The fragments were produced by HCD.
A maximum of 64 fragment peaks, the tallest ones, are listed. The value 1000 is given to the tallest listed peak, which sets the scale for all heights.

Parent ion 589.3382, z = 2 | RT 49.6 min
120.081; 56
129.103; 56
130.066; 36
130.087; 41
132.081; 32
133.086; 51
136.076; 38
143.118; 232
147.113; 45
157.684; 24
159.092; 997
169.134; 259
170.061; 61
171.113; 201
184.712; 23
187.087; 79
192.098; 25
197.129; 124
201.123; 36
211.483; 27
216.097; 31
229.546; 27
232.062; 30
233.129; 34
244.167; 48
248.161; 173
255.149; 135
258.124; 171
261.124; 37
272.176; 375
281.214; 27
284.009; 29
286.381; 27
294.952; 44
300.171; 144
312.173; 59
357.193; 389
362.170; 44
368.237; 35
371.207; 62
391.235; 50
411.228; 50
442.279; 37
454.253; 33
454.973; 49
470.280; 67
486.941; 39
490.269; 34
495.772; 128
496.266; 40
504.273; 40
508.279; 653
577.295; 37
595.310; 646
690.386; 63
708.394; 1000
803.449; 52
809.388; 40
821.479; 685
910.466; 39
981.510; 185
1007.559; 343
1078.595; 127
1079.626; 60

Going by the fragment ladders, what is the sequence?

Precursor neutral mass is 1176.662 Da (m/z 589.3382, charge state 2+).

Reading from the C-terminal end, the y series starts at water plus a proton (19.018):
y1 147.113: +128.095 = K
y2 248.161: +101.048 = T
y3 411.228: +163.067 = Y
y4 508.279: +97.051 = P
y5 595.310: +87.031 = S
y6 708.394: +113.084 = L/I
y7 821.479: +113.085 = L/I
y8 1007.559: +186.080 = W
y9 1078.595: +71.036 = A
Gap from the last y ion to MH+: 99.07 = V

The b-ion series, read from the N-terminus, with a start of 1.007 (one proton):
b2 171.113: +170.106 = a gap, perhaps A + V, or G + L/I
b3 357.193: +186.080 = W
b4 470.280: +113.087 = L/I

The spectrum is assigned to VAWLLSPYTK, calculated mass 1176.654 Da. Telling L from I takes more than these masses.

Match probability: 0.99
Marked peaks: 147.11: y1 | 248.16: y2 | 411.23: y3 | 508.28: y4 | 595.31: y5 | 708.39: y6 | 821.48: y7 | 1007.56: y8 | 1078.60: y9 | 171.11: b2 | 357.19: b3 | 470.28: b4 | 129.10: y1-H2O | 130.09: y1-NH3 | 490.27: y4-H2O | 577.30: y5-H2O | 690.39: y6-H2O | 495.77: y8-NH3++ | 143.12: a2 | 442.28: a4 | 201.12: internal LS | 233.13: internal PY-CO | 258.12: internal AW | 261.12: internal PY | 272.18: internal WL-CO | 300.17: internal WL | 362.17: internal PYT | 371.21: internal AWL | 136.08: imm Y | 159.09: imm W